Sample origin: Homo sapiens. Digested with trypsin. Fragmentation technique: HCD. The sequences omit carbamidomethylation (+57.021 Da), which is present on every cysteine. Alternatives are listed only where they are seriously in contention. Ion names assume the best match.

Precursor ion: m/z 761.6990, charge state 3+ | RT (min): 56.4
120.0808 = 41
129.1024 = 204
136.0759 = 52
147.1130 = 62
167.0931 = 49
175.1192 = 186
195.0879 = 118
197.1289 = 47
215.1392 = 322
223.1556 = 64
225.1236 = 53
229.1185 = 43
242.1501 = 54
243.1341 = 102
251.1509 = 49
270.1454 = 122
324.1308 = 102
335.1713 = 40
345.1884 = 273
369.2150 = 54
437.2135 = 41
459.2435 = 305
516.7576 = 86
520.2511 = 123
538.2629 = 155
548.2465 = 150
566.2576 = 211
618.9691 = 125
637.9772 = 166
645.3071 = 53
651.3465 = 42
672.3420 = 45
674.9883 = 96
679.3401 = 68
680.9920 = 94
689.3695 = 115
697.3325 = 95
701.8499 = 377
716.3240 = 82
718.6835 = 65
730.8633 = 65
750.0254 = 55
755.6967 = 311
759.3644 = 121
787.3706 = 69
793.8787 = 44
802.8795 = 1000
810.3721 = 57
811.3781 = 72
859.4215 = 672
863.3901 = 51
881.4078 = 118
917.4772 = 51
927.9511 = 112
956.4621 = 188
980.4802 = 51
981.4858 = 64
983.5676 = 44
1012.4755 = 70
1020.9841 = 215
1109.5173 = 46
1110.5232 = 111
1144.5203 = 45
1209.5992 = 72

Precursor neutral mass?
2282.075 Da, the result of (m/z minus 1.00728) times 3.

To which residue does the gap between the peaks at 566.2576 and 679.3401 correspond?
The residue matching the gap of 113.0825 is leucine or isoleucine (L/I), residue mass 113.0841.

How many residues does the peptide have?
It has 20 residues.

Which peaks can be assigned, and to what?
175.1192	y1
689.3695	y6
345.1884	y6^2
917.4772	y8
459.2435	y8^2
516.7576	y9^2
645.3071	y11^2
701.8499	y12^2
759.3644	y13^2
802.8795	y14^2
859.4215	y15^2
927.9511	y16^2
956.4621	y17^2
637.9772	y17^3
1020.9841	y18^2
680.9920	y18^3
718.6835	y19^3
243.1341	b2
566.2576	b5
679.3401	b6
881.4078	b8
672.3420	y6-17
787.3706	y7-17
1144.5203	y10-17
793.8787	y14-18^2
1012.4755	y18-17^2
225.1236	b2-18
548.2465	b5-18
863.3901	b8-18
215.1392	a2
538.2629	a5
651.3465	a6
755.6967	prec-18^3
167.0931	int GH-28
195.0879	int GH
223.1556	int HI-28
229.1185	int DL
242.1501	int LQ
251.1509	int HI
324.1308	int EGH
437.2135	int LEGH

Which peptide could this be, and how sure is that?
ELEGHISDLQEDLDSERAAR
Assignment confidence: very high, 99%